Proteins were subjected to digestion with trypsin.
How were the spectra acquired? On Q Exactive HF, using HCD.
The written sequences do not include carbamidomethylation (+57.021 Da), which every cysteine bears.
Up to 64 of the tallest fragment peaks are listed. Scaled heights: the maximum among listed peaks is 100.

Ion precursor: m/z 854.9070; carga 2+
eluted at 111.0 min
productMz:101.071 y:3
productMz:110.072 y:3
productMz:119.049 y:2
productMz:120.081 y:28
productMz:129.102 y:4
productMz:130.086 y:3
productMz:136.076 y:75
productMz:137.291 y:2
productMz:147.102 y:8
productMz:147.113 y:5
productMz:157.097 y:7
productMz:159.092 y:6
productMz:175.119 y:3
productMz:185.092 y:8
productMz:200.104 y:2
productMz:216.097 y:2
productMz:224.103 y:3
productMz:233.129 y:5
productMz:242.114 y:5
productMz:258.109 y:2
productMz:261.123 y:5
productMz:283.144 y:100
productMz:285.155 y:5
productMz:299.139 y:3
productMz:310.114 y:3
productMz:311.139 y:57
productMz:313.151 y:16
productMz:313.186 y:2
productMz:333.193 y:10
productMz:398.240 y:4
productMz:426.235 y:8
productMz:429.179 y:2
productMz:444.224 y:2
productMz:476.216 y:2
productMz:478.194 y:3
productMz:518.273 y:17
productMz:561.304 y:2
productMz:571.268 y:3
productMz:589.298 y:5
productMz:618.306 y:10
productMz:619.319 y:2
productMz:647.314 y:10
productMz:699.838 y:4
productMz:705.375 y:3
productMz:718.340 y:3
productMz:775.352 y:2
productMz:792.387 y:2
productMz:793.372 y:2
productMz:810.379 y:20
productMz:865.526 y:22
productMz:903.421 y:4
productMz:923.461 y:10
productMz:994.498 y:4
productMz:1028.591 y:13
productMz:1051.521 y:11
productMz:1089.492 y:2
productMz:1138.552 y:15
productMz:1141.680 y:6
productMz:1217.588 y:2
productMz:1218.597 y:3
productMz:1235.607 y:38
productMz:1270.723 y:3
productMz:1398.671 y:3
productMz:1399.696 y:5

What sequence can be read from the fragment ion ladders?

The precursor sits at m/z 854.9070 with charge 2+, so the neutral mass is 1707.799 Da.

With water plus a proton (19.018) as the starting point, the y ladder from the C-terminus reads:
y1 147.113: +128.095 = K
y2 333.193: +186.080 = W
y4 518.273: +185.080 = possibly A + N, or G + Q
y5 647.314: +129.041 = E
y6 810.379: +163.065 = Y
y7 923.461: +113.082 = L/I
y8 994.498: +71.037 = A
y9 1051.521: +57.023 = G
y10 1138.552: +87.031 = S
y11 1235.607: +97.055 = P
y12 1398.671: +163.064 = Y
How far from the last y ion to MH+? 310.14 = possibly F + Y

Together the steps give <310.14>YPSGALYE<185.080>WK, with each open stretch written as its mass. Any L could be I.

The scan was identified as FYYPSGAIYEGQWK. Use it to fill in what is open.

310.14 = FY (calculated 310.132)
185.080 = GQ (calculated 185.080)
Whole peptide: calculated 1707.793 Da, measured 1707.799.

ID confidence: 0.99
Fragment matches: imm(Q) 101.071, imm(F) 120.081, y1-H2O 129.102, y1-NH3 130.086, imm(Y) 136.076, y1 147.113, int. PS-CO 157.097, imm(W) 159.092, int. PS 185.092, int. SGA 216.097, int. PSG-H2O 224.103, int. YP-CO 233.129, int. PSG 242.114, int. YP 261.123, a2 283.144, b2 311.139, int. PSGA 313.151, y2 333.193, int. PSGAI 426.235, y3-NH3 444.224, int. YEGQ 478.194, y4 518.273, int. PSGAIY 589.298, y11(2+) 618.306, y5 647.314, y12(2+) 699.838, y6 810.379, y7 923.461, y8 994.498, y9 1051.521, y10 1138.552, y11-H2O 1217.588, y11-H2O iso1 1218.597, y11 1235.607, y12 1398.671